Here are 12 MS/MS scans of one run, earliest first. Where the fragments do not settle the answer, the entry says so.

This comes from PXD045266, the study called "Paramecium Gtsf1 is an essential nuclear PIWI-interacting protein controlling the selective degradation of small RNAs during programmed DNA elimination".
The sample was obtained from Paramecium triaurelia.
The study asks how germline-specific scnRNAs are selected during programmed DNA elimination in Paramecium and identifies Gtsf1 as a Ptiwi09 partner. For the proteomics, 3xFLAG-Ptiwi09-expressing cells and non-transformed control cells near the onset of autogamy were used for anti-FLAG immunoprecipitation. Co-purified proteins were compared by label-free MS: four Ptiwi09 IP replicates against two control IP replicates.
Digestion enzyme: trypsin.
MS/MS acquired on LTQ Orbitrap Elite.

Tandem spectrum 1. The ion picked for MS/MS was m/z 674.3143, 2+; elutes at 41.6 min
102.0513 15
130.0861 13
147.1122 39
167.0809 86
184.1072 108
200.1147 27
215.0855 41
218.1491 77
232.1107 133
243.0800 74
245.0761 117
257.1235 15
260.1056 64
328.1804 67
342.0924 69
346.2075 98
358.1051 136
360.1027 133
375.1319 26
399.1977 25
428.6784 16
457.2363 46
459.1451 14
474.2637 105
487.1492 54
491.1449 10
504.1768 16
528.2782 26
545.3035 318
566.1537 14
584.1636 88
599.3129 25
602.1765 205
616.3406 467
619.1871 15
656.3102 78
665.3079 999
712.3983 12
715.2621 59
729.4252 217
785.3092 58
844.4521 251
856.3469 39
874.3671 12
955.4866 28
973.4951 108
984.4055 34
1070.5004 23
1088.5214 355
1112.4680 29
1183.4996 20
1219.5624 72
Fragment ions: {"147.1122": "y1 +K", "218.1491": "y2 +A", "346.2075": "y3 +Q", "474.2637": "y4 +Q", "545.3035": "y5 +A", "616.3406": "y6 +A", "729.4252": "y7 +L", "844.4521": "y8 +D", "973.4951": "y9 +E", "1088.5214": "y10 +D", "1219.5624": "y11 +M", "260.1056": "b2 +QM", "375.1319": "b3 +D", "504.1768": "b4 +E", "874.3671": "b8", "130.0861": "y1-NH3", "457.2363": "y4-NH3", "528.2782": "y5-NH3", "599.3129": "y6-NH3", "712.3983": "y7-NH3", "955.4866": "y9-H2O", "1070.5004": "y10-H2O", "243.0800": "b2-NH3", "358.1051": "b3-NH3", "487.1492": "b4-NH3", "602.1765": "b5-NH3", "715.2621": "b6-NH3", "785.3092": "b7-H2O", "856.3469": "b8-H2O", "984.4055": "b9-H2O", "1112.4680": "b10-H2O", "1183.4996": "b11-H2O", "232.1107": "a2", "665.3079": "prec-H2O++", "245.0761": "int. DE", "257.1235": "int. QQ", "342.0924": "int. DED-H2O", "360.1027": "int. DED", "399.1977": "int. AAQQ", "491.1449": "int. MDED"}
Assignment: QMDEDLAAQQAK
ID confidence: 0.99
Other possibilities: none found
Theoretical neutral mass: 1346.6136 Da; Cleavages seen: 11 of 11

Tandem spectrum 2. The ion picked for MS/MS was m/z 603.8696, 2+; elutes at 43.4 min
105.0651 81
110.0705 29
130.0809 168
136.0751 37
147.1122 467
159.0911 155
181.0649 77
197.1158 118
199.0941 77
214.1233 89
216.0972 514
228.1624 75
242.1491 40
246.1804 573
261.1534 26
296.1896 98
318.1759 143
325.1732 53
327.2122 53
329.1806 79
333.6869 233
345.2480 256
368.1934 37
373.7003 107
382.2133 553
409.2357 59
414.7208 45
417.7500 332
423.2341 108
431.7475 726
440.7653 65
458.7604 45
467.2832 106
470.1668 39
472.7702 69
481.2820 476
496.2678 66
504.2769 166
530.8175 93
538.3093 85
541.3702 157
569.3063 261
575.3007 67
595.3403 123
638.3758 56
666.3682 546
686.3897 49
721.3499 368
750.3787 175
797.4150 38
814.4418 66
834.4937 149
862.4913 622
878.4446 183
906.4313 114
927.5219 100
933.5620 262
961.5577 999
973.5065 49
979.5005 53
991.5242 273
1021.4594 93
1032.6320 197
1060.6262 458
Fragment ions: {"147.1122": "y1 +K", "246.1804": "y2 +V", "345.2480": "y3 +V", "541.3702": "y5 +PV", "440.7653": "y8++ +PNQ", "327.2122": "b3 +GRL", "538.3093": "b5 +PN", "666.3682": "b6 +Q", "333.6869": "b6++", "382.2133": "b7++ +P", "862.4913": "b8 +V", "431.7475": "b8++", "961.5577": "b9 +V", "481.2820": "b9++", "1060.6262": "b10 +V", "530.8175": "b10++", "325.1732": "b6-NH3++", "373.7003": "b7-NH3++", "423.2341": "b8-NH3++", "472.7702": "b9-NH3++", "638.3758": "a6", "834.4937": "a8", "933.5620": "a9", "1032.6320": "a10"}
Assignment: GRLPNQPVVVK
ID confidence: 0.99
Other possibilities: none found
Theoretical neutral mass: 1205.7244 Da; Cleavages seen: 7 of 10

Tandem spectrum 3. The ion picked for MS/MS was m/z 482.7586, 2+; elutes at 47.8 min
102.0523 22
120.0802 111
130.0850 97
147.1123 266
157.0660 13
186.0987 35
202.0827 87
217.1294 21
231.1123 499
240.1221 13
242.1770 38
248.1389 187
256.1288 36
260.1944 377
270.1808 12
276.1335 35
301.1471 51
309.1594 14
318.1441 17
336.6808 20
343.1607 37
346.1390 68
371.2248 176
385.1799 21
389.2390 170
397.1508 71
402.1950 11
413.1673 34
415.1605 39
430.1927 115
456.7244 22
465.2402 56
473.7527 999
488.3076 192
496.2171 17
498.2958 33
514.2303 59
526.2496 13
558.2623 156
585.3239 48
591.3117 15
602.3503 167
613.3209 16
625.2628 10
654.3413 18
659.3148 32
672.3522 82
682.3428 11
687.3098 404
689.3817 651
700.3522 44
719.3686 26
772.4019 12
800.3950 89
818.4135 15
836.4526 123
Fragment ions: {"147.1123": "y1 +K", "260.1944": "y2 +I", "389.2390": "y3 +E", "488.3076": "y4 +V", "602.3503": "y5 +N", "689.3817": "y6 +S", "836.4526": "y7 +F", "276.1335": "b2 +QF", "130.0850": "y1-NH3", "371.2248": "y3-H2O", "585.3239": "y5-NH3", "672.3522": "y6-NH3", "336.6808": "y6-NH3++", "346.1390": "b3-NH3", "558.2623": "b5-H2O", "687.3098": "b6-H2O", "800.3950": "b7-H2O", "248.1389": "a2", "473.7527": "prec-H2O++", "202.0827": "int. SN", "343.1607": "int. NVE", "430.1927": "int. SNVE", "120.0802": "F immonium"}
Assignment: QFSNVEIK
ID confidence: 0.99
Other possibilities: none found
Theoretical neutral mass: 963.5025 Da; Cleavages seen: 7 of 7

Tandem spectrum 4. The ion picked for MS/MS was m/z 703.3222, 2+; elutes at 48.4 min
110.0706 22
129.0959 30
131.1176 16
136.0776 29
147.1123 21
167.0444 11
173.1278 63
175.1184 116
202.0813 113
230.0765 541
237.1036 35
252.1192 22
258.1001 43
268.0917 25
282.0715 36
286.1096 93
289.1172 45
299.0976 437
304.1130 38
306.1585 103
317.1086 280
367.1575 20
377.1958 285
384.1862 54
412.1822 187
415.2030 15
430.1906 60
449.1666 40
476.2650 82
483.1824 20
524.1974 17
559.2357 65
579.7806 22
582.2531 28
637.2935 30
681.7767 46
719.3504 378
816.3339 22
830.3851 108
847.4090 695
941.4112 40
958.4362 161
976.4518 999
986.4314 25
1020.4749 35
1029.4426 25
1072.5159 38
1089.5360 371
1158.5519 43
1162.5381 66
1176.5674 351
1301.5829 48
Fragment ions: {"175.1184": "y1 +R", "306.1585": "y2 +M", "377.1958": "y3 +A", "476.2650": "y4 +V", "719.3504": "y6 +EN", "847.4090": "y7 +Q", "976.4518": "y8 +E", "1089.5360": "y9 +L", "1176.5674": "y10 +S", "230.0765": "b2 +ND", "317.1086": "b3 +S", "430.1906": "b4 +L", "559.2357": "b5 +E", "816.3339": "b7 +QE", "1029.4426": "b9 +NV", "830.3851": "y7-NH3", "415.2030": "y7-H2O++", "958.4362": "y8-H2O", "1072.5159": "y9-NH3", "1158.5519": "y10-H2O", "579.7806": "y10-H2O++", "637.2935": "y11-H2O++", "299.0976": "b3-H2O", "412.1822": "b4-H2O", "202.0813": "a2", "289.1172": "a3"}
Assignment: NDSLEQENVAMR
ID confidence: 0.99
Other possibilities: none found
Theoretical neutral mass: 1404.6303 Da; Cleavages seen: 10 of 11; Protein match: Uncharacterized protein (POCTA_138.1.T0670302, A0A8S1VMF5)

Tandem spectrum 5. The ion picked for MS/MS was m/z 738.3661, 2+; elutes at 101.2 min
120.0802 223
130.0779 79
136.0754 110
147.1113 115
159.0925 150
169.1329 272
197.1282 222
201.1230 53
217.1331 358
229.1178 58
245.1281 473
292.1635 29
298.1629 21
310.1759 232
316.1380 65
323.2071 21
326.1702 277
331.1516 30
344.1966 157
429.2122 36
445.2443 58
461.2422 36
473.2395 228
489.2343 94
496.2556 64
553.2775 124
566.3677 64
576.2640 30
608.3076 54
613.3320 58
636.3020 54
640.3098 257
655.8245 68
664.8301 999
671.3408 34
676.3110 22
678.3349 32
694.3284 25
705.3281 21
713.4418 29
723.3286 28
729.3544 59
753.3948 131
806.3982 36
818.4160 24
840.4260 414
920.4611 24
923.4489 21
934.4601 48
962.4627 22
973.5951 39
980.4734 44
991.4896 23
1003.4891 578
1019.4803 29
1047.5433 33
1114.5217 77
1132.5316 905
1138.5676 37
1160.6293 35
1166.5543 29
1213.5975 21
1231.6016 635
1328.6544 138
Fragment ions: {"147.1113": "y1 +K", "310.1759": "y2 +Y", "496.2556": "y3 +W", "553.2775": "y4 +G", "640.3098": "y5 +S", "753.3948": "y6 +I", "840.4260": "y7 +S", "1003.4891": "y8 +Y", "1132.5316": "y9 +E", "1231.6016": "y10 +V", "1328.6544": "y11 +P", "664.8301": "y11++", "245.1281": "b2 +FP", "344.1966": "b3 +V", "473.2395": "b4 +E", "636.3020": "b5 +Y", "723.3286": "b6 +S", "923.4489": "b8 +IS", "980.4734": "b9 +G", "1166.5543": "b10 +W", "292.1635": "y2-H2O", "1114.5217": "y9-H2O", "1213.5975": "y10-H2O", "655.8245": "y11-H2O++", "705.3281": "b6-H2O", "818.4160": "b7-H2O", "962.4627": "b9-H2O", "217.1331": "a2", "445.2443": "a4", "608.3076": "a5", "729.3544": "prec-H2O++", "169.1329": "int. PV-CO", "197.1282": "int. PV", "201.1230": "int. SI", "229.1178": "int. VE", "326.1702": "int. PVE", "489.2343": "int. PVEY", "576.2640": "int. PVEYS", "120.0802": "F immonium", "136.0754": "Y immonium", "159.0925": "W immonium"}
Assignment: FPVEYSISGWYK
ID confidence: 0.99
Other possibilities: none found
Theoretical neutral mass: 1474.7133 Da; Cleavages seen: 11 of 11

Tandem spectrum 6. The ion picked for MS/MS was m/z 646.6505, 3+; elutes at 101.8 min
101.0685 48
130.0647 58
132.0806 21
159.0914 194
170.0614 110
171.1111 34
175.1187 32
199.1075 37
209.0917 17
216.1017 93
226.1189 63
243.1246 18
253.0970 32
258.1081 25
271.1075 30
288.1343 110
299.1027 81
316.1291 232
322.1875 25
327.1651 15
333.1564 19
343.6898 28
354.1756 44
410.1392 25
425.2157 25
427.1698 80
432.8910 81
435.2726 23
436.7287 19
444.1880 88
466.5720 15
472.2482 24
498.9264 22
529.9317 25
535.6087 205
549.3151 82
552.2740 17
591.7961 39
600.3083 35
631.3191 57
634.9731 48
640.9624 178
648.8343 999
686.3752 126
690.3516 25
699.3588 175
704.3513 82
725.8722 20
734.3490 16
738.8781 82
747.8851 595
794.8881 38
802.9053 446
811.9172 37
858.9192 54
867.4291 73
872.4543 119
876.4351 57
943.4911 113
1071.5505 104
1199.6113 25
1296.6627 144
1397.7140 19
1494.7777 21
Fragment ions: {"175.1187": "y1 +R", "322.1875": "y2 +F", "435.2726": "y3 +L", "549.3151": "y4 +N", "686.3752": "y5 +H", "343.6898": "y5++", "872.4543": "y6 +W", "436.7287": "y6++", "943.4911": "y7 +A", "472.2482": "y7++", "1071.5505": "y8 +Q", "1199.6113": "y9 +Q", "600.3083": "y9++", "1296.6627": "y10 +P", "648.8343": "y10++", "1397.7140": "y11 +T", "699.3588": "y11++", "747.8851": "y12++ +P", "498.9264": "y12+++", "811.9172": "y13++ +Q", "876.4351": "y14++ +E", "316.1291": "b2 +WE", "444.1880": "b3 +Q", "591.7961": "y9-NH3++", "690.3516": "y11-H2O++", "738.8781": "y12-H2O++", "802.9053": "y13-H2O++", "867.4291": "y14-H2O++", "288.1343": "a2", "171.1111": "int. PT-CO", "199.1075": "int. PT", "226.1189": "int. QP", "258.1081": "int. EQ", "327.1651": "int. QPT", "354.1756": "int. PQQ", "425.2157": "int. PQQA", "159.0914": "W immonium"}
Assignment: WEQPTPQQAWHNLFR
ID confidence: 0.50
Other possibilities: WEQPTPQQAWHNIFR - 0.50
Mass alone cannot separate the I and L versions.

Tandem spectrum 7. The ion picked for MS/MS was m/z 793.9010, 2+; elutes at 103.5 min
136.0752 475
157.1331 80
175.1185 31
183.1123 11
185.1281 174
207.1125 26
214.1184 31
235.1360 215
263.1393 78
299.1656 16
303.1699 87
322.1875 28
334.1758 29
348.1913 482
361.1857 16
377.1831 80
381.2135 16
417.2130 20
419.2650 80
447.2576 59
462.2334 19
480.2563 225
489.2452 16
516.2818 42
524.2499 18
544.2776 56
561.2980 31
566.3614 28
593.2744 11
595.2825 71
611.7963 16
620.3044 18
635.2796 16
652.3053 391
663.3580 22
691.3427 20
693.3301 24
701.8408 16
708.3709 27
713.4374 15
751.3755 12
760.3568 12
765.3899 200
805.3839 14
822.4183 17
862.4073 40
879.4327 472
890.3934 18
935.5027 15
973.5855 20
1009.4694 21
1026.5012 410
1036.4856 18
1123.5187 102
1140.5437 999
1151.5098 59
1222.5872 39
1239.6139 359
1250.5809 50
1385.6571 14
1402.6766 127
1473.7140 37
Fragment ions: {"175.1185": "y1 +R", "322.1875": "y2 +F", "480.2563": "y4 +GT", "595.2825": "y5 +D", "652.3053": "y6 +G", "765.3899": "y7 +L", "879.4327": "y8 +N", "1026.5012": "y9 +F", "1140.5437": "y10 +N", "1239.6139": "y11 +V", "620.3044": "y11++", "1402.6766": "y12 +Y", "701.8408": "y12++", "1473.7140": "y13 +A", "185.1281": "b2 +LA", "348.1913": "b3 +Y", "447.2576": "b4 +V", "561.2980": "b5 +N", "708.3709": "b6 +F", "822.4183": "b7 +N", "935.5027": "b8 +L", "635.2796": "y6-NH3", "862.4073": "y8-NH3", "1009.4694": "y9-NH3", "1123.5187": "y10-NH3", "1222.5872": "y11-NH3", "611.7963": "y11-NH3++", "1385.6571": "y12-NH3", "693.3301": "y12-NH3++", "544.2776": "b5-NH3", "691.3427": "b6-NH3", "805.3839": "b7-NH3", "157.1331": "a2", "419.2650": "a4", "214.1184": "int. VN", "263.1393": "int. YV", "334.1758": "int. AYV", "361.1857": "int. VNF", "377.1831": "int. YVN", "489.2452": "int. NFNL", "524.2499": "int. YVNF", "136.0752": "Y immonium"}
Assignment: LAYVNFNLGDGTFR
ID confidence: 0.99
Other possibilities: none found
Theoretical neutral mass: 1585.7889 Da; Cleavages seen: 12 of 13

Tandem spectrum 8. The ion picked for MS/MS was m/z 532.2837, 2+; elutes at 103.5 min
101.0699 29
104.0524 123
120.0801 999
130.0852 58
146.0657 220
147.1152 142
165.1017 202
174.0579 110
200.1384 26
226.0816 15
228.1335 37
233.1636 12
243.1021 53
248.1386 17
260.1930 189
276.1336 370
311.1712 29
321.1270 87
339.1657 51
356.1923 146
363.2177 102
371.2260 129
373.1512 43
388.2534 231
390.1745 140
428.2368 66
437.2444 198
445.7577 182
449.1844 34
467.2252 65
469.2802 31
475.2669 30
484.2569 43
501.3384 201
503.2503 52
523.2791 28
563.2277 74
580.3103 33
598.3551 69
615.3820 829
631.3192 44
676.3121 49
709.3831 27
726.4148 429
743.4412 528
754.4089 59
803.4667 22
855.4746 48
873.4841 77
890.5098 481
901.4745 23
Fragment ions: {"147.1152": "y1 +K", "388.2534": "y3 +QL", "501.3384": "y4 +I", "615.3820": "y5 +N", "743.4412": "y6 +Q", "890.5098": "y7 +F", "445.7577": "y7++", "174.0579": "b1 +[Acetyl]-M", "321.1270": "b2 +F", "449.1844": "b3 +Q", "563.2277": "b4 +N", "676.3121": "b5 +I", "130.0852": "y1-NH3", "371.2260": "y3-NH3", "598.3551": "y5-NH3", "726.4148": "y6-NH3", "873.4841": "y7-NH3", "437.2444": "y7-NH3++", "146.0657": "a1", "523.2791": "prec-H2O++", "200.1384": "int. NI-CO", "228.1335": "int. NI", "248.1386": "int. FQ-CO", "276.1336": "int. FQ", "356.1923": "int. QNI", "390.1745": "int. FQN", "469.2802": "int. NIQL", "101.0699": "Q immonium", "104.0524": "M immonium", "120.0801": "F immonium"}
Assignment: [Acetyl]-MFQNIQLK
ID confidence: 0.99
Other possibilities: none found
Theoretical neutral mass: 1062.5532 Da; Cleavages seen: 6 of 7

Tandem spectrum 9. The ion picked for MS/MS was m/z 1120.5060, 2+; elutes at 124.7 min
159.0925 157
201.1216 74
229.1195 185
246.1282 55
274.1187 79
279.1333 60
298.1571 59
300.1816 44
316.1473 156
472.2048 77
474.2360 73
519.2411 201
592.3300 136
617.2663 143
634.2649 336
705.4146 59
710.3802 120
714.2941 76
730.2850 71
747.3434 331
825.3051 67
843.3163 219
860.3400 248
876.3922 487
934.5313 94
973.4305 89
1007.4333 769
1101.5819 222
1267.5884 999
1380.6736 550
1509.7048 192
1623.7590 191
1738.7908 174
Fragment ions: {"519.2411": "y4", "634.2649": "y5 +D", "747.3434": "y6 +I", "876.3922": "y7 +E", "1007.4333": "y8 +M", "1267.5884": "y10 +FL", "1380.6736": "y11 +L", "1509.7048": "y12 +E", "1623.7590": "y13 +N", "1738.7908": "y14 +D", "229.1195": "b2 +ID", "316.1473": "b3 +S", "617.2663": "b5 +WD", "860.3400": "b7 +NE", "973.4305": "b8 +L", "843.3163": "b7-NH3", "201.1216": "a2", "274.1187": "int. SW", "472.2048": "int. DNEL", "159.0925": "W immonium"}
Assignment: IDSWDNELFLMEIDDQEK
ID confidence: 0.99
Other possibilities: none found
Theoretical neutral mass: 2238.9991 Da; Cleavages seen: 12 of 17

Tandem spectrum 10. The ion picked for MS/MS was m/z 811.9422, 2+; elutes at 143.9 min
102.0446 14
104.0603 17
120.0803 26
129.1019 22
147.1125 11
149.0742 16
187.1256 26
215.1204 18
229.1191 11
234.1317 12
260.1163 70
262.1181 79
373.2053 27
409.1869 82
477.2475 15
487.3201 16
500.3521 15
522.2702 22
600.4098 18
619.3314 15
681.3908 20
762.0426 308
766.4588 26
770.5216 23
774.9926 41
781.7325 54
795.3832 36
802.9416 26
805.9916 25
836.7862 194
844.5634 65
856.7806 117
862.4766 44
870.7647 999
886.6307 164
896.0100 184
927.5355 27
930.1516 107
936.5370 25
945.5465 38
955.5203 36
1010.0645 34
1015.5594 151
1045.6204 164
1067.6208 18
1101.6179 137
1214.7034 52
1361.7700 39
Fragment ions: {"147.1125": "y1 +K", "487.3201": "y4 +NLI", "600.4098": "y5 +L", "770.5216": "y7 +GI", "1101.6179": "y10 +SED", "1214.7034": "y11 +L", "1361.7700": "y12 +F", "681.3908": "y12++", "262.1181": "b2 +FN", "409.1869": "b3 +F", "522.2702": "b4 +L", "129.1019": "y1-H2O", "802.9416": "prec-H2O++", "120.0803": "F immonium"}
Assignment: FNFLSEDGILNLIK
ID confidence: 0.90
Other possibilities: none found
Theoretical neutral mass: 1621.8716 Da; Cleavages seen: 7 of 13

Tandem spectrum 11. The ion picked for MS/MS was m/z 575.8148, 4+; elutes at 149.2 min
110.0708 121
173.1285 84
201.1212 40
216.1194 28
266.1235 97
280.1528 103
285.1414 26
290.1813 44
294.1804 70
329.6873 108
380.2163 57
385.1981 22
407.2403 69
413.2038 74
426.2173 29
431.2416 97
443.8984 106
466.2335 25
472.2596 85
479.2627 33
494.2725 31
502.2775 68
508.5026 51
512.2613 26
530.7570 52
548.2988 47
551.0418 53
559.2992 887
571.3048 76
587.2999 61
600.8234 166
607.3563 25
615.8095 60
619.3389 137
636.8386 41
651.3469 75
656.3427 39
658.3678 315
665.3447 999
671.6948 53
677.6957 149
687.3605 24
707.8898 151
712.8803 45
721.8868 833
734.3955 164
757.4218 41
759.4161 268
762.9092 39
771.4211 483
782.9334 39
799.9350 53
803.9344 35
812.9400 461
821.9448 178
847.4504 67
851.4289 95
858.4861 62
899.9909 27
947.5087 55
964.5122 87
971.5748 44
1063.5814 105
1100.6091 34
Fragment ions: {"294.1804": "y2 +FK", "431.2416": "y3 +H", "502.2775": "y4 +A", "559.2992": "y5 +G", "280.1528": "y5++", "658.3678": "y6 +V", "329.6873": "y6++", "759.4161": "y7 +T", "858.4861": "y8 +V", "971.5748": "y9 +I", "1100.6091": "y10 +E", "619.3389": "y11++ +H", "782.9334": "y14++ +DLV", "847.4504": "y15++ +E", "947.5087": "y17++ +SI", "677.6957": "y18+++ +H", "734.3955": "y20+++ +GI", "407.2403": "b4", "494.2725": "b5 +S", "607.3563": "b6 +I", "851.4289": "b8 +ED", "426.2173": "b8++", "964.5122": "b9 +L", "1063.5814": "b10 +V", "600.8234": "b11++ +H", "665.3447": "b12++ +E", "443.8984": "b12+++", "721.8868": "b13++ +I", "771.4211": "b14++ +V", "821.9448": "b15++ +T", "548.2988": "b15+++", "899.9909": "b17++ +VG", "656.3427": "b12-H2O++", "712.8803": "b13-H2O++", "812.9400": "b15-H2O++", "266.1235": "int. GAH", "479.2627": "int. LVHE", "110.0708": "H immonium"}
Assignment: VGIHSIEDLVHEIVTVGAHFK
ID confidence: 0.99
Other possibilities: none found
Theoretical neutral mass: 2299.2325 Da; Cleavages seen: 18 of 20

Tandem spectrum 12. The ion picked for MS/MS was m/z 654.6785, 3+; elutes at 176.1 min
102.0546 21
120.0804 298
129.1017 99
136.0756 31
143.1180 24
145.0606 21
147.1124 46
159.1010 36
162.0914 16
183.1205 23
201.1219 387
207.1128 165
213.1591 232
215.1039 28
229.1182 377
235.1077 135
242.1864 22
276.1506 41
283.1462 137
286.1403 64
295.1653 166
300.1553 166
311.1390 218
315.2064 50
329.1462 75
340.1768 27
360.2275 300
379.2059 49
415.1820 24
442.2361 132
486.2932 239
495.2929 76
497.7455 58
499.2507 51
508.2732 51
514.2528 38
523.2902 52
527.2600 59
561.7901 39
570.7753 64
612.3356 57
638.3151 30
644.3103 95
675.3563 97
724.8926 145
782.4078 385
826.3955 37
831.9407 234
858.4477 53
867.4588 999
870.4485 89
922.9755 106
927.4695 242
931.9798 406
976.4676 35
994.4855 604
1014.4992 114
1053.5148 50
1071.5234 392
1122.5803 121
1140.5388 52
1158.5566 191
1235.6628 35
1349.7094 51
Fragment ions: {"147.1124": "y1 +K", "638.3151": "y5", "826.3955": "y7 +ST", "994.4855": "y9 +PA", "497.7455": "y9++", "1122.5803": "y10 +K", "561.7901": "y10++", "1235.6628": "y11 +L", "1349.7094": "y12 +N", "675.3563": "y12++", "724.8926": "y13++ +V", "782.4078": "y14++ +D", "831.9407": "y15++ +V", "867.4588": "y16++ +A", "931.9798": "y17++ +E", "229.1182": "b2 +VE", "300.1553": "b3 +A", "514.2528": "b5 +VD", "612.3356": "b12++", "129.1017": "y1-H2O", "976.4676": "y9-H2O", "858.4477": "y16-H2O++", "922.9755": "y17-H2O++", "201.1219": "a2", "215.1039": "int. VD", "242.1864": "int. LK", "286.1403": "int. AVD", "329.1462": "int. DVN", "415.1820": "int. EAVD", "102.0546": "E immonium", "120.0804": "F immonium"}
Assignment: VEAVDVNLKPASTFTNEK
ID confidence: 0.99
Other possibilities: none found
Theoretical neutral mass: 1961.0106 Da; Cleavages seen: 13 of 17